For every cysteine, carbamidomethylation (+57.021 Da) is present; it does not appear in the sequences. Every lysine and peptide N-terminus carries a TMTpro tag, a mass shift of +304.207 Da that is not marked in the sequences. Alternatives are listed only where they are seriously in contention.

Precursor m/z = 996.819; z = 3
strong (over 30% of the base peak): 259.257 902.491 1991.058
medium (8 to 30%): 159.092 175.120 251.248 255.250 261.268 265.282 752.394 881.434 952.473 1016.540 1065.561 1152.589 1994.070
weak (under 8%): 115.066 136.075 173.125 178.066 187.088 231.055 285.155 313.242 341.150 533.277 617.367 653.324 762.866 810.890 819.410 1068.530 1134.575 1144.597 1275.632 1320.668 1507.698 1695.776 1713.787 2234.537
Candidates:
- SCTVEAISWCQSMQNPSTSLLER, probability 90%
Mods: only the fixed ones
Chemical formula: C118[13C]7H203N33[15N]2O43S3
Monoisotopic mass: 2987.4112 Da
Intensity explained: 37%
Cleavages seen: 12 of 22
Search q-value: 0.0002
Neutral mass: 2987.435 Da
Order not fixed by the main ion series: S1-T3, W9-S12, P16-T18, S19-E22
Peaks accounted for: 159.092 -> immonium W, 175.120 -> y1, 617.367 -> y5, 653.324 -> b3, 752.394 -> b4, 881.434 -> b5, 902.491 -> y8, 952.473 -> b6, 1016.540 -> y9, 1065.561 -> b7, 1134.575 -> b8-H2O, 1144.597 -> y10, 1152.589 -> b8, 1275.632 -> y11, 1320.668 -> b9-H2O, 1695.776 -> b12-H2O, 1713.787 -> b12

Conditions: Sample source (organism): Cricetulus griseus. Sample details: run type: fraction series; strain: CHO-K1 GS; material: cells; extract: tryptic peptides, high pH reversed-phase fraction; fraction: fraction 3. Protein digestion was performed with trypsin. Which instrument? timsTOF Pro.